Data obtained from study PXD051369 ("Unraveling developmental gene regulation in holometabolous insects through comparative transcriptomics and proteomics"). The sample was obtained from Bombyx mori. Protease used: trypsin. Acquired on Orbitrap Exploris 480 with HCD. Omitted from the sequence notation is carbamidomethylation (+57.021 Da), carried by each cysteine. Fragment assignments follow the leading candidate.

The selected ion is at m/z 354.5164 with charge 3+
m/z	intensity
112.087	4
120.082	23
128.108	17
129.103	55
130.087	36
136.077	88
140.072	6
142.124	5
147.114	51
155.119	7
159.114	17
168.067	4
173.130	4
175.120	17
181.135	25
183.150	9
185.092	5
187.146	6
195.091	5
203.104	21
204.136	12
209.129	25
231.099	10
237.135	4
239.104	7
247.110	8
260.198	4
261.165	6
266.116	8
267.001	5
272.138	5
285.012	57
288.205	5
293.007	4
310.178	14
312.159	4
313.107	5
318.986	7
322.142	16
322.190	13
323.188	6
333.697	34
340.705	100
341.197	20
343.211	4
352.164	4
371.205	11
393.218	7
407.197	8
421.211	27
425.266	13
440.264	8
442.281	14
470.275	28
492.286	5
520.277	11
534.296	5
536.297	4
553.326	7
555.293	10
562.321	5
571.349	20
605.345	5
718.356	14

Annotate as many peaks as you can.
147.114: y1
204.136: y2
341.197: y3
440.264: y4
555.293: y5
718.356: y6
129.103: y1-H2O
130.087: y1-NH3
323.188: y3-H2O
187.146: a2
352.164: internal DVH
136.077: immonium Y

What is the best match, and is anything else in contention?
LTEYDVHGK (prob. 99%)

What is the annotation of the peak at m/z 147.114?
At m/z 147.114: y1, corresponding to the last residue (K), charge 1+.

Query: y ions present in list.
y1, y2, y3, y4, y5 and y6.